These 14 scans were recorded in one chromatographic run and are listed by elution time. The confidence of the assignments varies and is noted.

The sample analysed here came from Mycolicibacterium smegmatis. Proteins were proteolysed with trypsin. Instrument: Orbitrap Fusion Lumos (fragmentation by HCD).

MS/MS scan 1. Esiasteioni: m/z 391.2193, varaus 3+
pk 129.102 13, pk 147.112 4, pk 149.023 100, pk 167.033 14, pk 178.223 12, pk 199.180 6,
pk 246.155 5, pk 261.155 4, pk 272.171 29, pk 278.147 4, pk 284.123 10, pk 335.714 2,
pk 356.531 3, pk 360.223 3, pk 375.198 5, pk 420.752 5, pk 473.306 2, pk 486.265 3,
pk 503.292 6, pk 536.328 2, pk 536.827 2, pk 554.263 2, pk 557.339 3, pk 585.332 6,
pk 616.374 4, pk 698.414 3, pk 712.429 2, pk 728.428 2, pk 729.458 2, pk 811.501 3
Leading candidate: NAEQLLKEAR 90%
Peak annotations: y(2) 246.155 | y(3) 375.198 | y(4) 503.292 | y(5) 616.374 | y(6) 729.458 | y(4)-NH3 486.265 | y(6)-NH3 712.429 | y(7)-NH3++ 420.752

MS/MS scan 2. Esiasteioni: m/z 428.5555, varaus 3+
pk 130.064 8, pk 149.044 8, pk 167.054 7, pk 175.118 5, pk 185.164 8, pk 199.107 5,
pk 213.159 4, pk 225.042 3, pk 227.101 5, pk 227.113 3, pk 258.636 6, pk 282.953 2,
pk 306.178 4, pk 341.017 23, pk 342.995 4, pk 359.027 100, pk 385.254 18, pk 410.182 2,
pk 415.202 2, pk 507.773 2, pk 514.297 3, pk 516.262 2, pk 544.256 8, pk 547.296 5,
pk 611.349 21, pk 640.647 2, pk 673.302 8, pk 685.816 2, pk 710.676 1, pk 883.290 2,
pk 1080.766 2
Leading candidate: SRNWEPEPLR 99%
Peak annotations: y(1) 175.118 | y(3) 385.254 | y(4) 514.297 | y(5) 611.349 | y(5)++ 306.178 | b(4) 544.256 | b(5) 673.302 | b(2)-NH3 227.113 | a(4) 516.262

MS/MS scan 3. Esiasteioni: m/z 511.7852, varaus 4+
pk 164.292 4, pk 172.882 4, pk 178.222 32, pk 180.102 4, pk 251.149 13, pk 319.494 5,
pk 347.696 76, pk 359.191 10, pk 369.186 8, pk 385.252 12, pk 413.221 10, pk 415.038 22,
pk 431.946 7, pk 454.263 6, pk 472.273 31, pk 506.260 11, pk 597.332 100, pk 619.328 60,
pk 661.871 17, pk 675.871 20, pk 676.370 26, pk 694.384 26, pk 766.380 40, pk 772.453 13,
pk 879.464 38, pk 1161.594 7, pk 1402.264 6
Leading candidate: TEKLPAQRPTDLPPDRPI 90%
Peak annotations: y(3) 385.252 | y(5) 597.332 | y(6) 694.384 | y(6)++ 347.696 | b(3) 359.191 | b(3)++ 180.102 | b(4) 472.273 | b(11)++ 619.328 | b(11)+++ 413.221 | b(12)++ 675.871 | y(6)-H2O 676.370 | b(4)-H2O 454.263 | int PDR 369.186

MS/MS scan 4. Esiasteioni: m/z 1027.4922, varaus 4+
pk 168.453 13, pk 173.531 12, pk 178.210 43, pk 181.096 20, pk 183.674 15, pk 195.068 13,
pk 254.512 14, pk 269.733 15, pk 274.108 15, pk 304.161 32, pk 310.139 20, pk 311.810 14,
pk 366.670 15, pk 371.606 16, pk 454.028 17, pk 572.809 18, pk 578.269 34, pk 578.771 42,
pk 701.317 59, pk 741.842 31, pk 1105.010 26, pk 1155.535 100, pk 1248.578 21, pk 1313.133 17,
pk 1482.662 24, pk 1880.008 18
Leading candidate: QSADAPTEKVTLSSEHEPATEVFGLPTEPGQATPQGDER 60%
Peak annotations: y(2) 304.161 | y(6) 701.317 | y(11) 1155.535 | y(11)++ 578.269 | y(14) 1482.662 | y(14)++ 741.842 | b(21)++ 1105.010 | b(25)++ 1313.133 | y(11)++ isotope 578.771

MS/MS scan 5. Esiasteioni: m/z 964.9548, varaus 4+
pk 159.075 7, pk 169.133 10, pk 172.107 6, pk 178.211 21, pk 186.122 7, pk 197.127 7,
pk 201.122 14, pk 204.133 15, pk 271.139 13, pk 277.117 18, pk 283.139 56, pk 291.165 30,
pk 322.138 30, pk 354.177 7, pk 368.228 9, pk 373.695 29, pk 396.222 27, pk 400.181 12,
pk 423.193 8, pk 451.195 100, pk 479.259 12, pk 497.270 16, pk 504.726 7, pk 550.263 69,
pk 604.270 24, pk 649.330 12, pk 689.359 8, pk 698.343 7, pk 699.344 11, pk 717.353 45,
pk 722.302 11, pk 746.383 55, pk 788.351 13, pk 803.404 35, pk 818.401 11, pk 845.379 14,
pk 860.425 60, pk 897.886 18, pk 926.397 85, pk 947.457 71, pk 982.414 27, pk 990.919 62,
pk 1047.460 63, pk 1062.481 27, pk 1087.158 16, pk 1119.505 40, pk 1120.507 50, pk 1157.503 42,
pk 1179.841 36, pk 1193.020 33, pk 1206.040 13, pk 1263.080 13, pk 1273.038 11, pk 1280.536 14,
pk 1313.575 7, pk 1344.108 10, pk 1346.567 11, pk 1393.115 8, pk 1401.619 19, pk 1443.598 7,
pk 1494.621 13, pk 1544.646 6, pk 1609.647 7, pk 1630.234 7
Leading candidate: VENGVVTDQIDYLTADEEDRHVVAQANSPTDENGR 60%
Peak annotations: y(7) 788.351 | y(19)++ 1062.481 | y(22)++ 1206.040 | y(24)++ 1344.108 | y(25)++ 1401.619 | y(29)++ 1630.234 | y(29)+++ 1087.158 | b(4) 400.181 | y(25)-NH3++ 1393.115 | a(2) 201.122
Apparently also in the isolation window: SAYPGQITSNM(+15.99)FC(+57.02)AGYLEGGKDSC(+57.02)QGDSGGPVVC(+57.02)SGK, 4+, precursor 965.17. Ions: b(2) 159.075 | y(2) 204.133 | y(3) 291.165 | b(3) 322.138 | y(4) 451.195 | y(5) 550.263 | b(6) 604.270 | y(6) 649.330 | b(7) 717.353 | y(7) 746.383 | y(8) 803.404 | b(8) 818.401 | y(9) 860.425 | y(10) 947.457 | y(12) 1119.505 | b(12) 1313.575 | y(15) 1494.621 | b(14) 1544.646 | y(16) 1609.647

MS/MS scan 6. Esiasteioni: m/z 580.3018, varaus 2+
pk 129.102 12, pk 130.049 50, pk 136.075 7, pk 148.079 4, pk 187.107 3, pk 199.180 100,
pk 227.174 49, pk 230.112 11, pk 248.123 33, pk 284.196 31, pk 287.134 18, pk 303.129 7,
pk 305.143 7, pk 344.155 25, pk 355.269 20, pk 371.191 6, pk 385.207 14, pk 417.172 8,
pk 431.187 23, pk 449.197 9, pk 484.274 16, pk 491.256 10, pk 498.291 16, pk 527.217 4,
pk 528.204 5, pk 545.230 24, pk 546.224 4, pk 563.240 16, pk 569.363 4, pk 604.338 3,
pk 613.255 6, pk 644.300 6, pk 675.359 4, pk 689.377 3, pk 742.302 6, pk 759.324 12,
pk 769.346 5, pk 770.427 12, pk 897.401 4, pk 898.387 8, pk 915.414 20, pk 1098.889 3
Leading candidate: ILGVDVNSGGTQ 99%
Peak annotations: y(2) 248.123 | y(3) 305.143 | y(5) 449.197 | y(6) 563.240 | b(2) 227.174 | b(3) 284.196 | b(5) 498.291 | y(1)-NH3 130.049 | y(2)-H2O 230.112 | y(3)-H2O 287.134 | y(4)-H2O 344.155 | y(5)-H2O 431.187 | y(6)-H2O 545.230 | y(7)-H2O 644.300 | y(8)-H2O 759.324 | y(10)-H2O 915.414 | a(2) 199.180 | int SGGT 303.129 | int GVDV 371.191 | int LGVD 385.207

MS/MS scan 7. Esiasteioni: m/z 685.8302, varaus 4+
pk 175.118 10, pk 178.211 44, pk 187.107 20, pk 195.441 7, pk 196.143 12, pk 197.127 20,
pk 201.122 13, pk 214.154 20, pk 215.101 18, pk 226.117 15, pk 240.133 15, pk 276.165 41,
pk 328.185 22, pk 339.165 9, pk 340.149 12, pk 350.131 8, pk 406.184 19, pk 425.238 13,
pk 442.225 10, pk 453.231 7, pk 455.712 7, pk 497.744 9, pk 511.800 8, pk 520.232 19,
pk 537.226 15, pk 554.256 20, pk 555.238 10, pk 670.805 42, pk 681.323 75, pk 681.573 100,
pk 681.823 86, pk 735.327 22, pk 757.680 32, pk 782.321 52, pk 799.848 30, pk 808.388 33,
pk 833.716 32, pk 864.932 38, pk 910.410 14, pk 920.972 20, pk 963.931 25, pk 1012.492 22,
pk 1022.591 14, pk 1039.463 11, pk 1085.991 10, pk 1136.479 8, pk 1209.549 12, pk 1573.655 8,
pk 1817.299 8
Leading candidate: QLDITDKSQIEEMGIEKFNDAC(+57.02)R 99%
Peak annotations: y(1) 175.118 | y(3) 406.184 | y(6) 782.321 | y(7) 910.410 | y(7)++ 455.712 | y(8) 1039.463 | y(8)++ 520.232 | y(10) 1209.549 | y(11)++ 670.805 | y(12)++ 735.327 | y(13)++ 799.848 | y(16)++ 963.931 | y(19)+++ 757.680 | y(21)+++ 833.716 | b(3)-H2O 339.165 | b(3)-NH3 340.149 | b(4)-NH3 453.231 | b(8)-H2O++ 442.225 | b(9)-NH3 1012.492 | a(2) 214.154 | prec-H2O++++ 681.323 | prec-NH3++++ 681.573 | prec-NH3++++ isotope 681.823

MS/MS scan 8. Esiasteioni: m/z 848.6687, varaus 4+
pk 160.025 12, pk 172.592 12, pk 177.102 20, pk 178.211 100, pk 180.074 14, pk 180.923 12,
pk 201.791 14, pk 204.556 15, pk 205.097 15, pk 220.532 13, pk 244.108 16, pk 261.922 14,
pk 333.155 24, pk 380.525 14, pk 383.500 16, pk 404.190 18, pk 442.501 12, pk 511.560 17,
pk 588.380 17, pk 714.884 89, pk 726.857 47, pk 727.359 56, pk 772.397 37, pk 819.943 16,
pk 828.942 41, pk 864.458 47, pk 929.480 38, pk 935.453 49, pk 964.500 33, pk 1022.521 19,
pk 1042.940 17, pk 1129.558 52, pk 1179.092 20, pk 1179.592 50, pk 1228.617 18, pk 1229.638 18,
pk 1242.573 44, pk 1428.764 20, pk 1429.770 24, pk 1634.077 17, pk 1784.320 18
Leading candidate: GFQASDGSSVVVSENAEALDPEDLEKESVKVR 90%
Peak annotations: y(5) 588.380 | y(12) 1428.764 | y(12)++ 714.884 | y(13)++ 772.397 | y(14)++ 828.942 | y(15)++ 864.458 | y(17)++ 964.500 | y(20)++ 1129.558 | y(21)++ 1179.092 | y(22)++ 1228.617 | b(2) 205.097 | b(3) 333.155 | b(4) 404.190 | y(14)-H2O++ 819.943 | a(2) 177.102 | y(21)++ isotope 1179.592 | y(12) isotope 1429.770

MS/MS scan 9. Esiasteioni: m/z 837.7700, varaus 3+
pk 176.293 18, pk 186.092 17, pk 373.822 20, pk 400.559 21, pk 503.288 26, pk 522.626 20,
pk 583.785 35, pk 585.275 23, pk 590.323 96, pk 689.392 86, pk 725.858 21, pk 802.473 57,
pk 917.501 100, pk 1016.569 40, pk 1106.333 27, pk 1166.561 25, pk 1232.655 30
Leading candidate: IQVEHTVTEEITDVDLVSSQLR 90%
Peak annotations: y(4) 503.288 | y(5) 590.323 | y(6) 689.392 | y(7) 802.473 | y(8) 917.501 | y(9) 1016.569 | b(10) 1166.561 | b(10)++ 583.785

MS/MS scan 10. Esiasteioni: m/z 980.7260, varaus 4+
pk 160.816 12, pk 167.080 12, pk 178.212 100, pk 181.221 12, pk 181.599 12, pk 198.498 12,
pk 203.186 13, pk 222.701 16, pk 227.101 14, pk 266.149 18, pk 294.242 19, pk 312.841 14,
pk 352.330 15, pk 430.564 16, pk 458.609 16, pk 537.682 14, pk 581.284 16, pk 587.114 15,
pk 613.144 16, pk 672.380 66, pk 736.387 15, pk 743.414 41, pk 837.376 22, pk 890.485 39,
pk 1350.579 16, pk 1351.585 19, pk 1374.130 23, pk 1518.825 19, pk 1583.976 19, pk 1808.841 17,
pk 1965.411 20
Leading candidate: (+42.01)-SASSEHPVPDSVDVPAPEHPAAETPEAPSVFAPVPGFR 60%
Peak annotations: y(6) 672.380 | y(7) 743.414 | y(8) 890.485 | b(8) 837.376 | b(13) 1350.579 | b(27)++ 1374.130 | int PAP 266.149 | b(13) isotope 1351.585

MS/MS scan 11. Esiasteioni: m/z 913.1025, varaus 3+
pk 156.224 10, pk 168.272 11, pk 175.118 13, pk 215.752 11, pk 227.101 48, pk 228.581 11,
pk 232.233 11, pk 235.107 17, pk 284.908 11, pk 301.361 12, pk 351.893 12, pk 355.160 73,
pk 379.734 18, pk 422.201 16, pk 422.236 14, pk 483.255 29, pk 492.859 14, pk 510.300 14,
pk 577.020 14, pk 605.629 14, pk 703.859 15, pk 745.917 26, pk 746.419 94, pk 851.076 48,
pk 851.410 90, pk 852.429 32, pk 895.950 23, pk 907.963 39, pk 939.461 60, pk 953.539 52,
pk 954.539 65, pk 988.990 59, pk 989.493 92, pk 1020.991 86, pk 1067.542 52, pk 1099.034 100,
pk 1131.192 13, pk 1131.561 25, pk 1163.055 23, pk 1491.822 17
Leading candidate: DAPEQGVYSSPAEAIM(+15.99)AMDRGALSVR 50%; DAPEQGVYSSPAEAIMAM(+15.99)DRGALSVR 35%
Peak annotations for the first candidate: y(1) 175.118 | y(7)++ 379.734 | y(13)++ 703.859 | y(16)++ 852.429 | y(17)++ 895.950 | y(18)++ 939.461 | y(19)++ 1020.991 | y(21)++ 1099.034 | y(22)++ 1163.055 | y(24)+++ 851.076 | y(19)-CH4SO++ 988.990 | int PEQ 355.160 | y(24)+++ isotope 851.410 | y(19)-CH4SO++ isotope 989.493

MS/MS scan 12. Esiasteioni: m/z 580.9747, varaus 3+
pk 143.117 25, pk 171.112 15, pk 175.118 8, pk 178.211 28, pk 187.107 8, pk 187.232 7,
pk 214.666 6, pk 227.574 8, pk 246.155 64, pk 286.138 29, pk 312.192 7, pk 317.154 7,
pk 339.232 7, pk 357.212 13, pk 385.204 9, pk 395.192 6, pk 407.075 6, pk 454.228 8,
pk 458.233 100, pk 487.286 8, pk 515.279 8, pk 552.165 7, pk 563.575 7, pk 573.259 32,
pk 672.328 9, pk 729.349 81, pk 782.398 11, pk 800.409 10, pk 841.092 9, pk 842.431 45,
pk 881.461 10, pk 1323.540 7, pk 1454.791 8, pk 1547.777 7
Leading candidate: GLDVSGLTGVIGVDPDAR 99%
Peak annotations: y(1) 175.118 | y(2) 246.155 | y(4) 458.233 | y(5) 573.259 | y(6) 672.328 | y(7) 729.349 | y(8) 842.431 | b(2) 171.112 | b(3) 286.138 | b(4) 385.204 | b(9) 800.409 | b(5)-H2O 454.228 | b(9)-H2O 782.398 | b(10)-H2O 881.461 | a(2) 143.117 | a(4) 357.212 | int VS 187.107

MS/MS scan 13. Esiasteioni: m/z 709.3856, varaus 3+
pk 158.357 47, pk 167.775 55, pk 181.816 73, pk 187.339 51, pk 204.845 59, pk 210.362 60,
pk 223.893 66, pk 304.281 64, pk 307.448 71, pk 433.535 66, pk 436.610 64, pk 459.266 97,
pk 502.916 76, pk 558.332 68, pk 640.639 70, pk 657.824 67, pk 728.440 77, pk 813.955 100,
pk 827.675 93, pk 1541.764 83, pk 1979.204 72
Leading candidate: EGAELSELAQKELGIVAAAAR 60%
Peak annotations: y(5) 459.266 | y(6) 558.332 | y(8) 728.440 | y(16)++ 813.955

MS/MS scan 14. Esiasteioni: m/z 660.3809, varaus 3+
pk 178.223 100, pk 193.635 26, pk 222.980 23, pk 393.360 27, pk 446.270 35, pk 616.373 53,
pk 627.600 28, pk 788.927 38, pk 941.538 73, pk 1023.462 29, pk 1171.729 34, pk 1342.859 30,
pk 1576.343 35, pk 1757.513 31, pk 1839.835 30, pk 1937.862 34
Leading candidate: GLATALAAALANPDLGLITGR 60%
Peak annotations: y(4) 446.270 | y(6) 616.373 | y(9) 941.538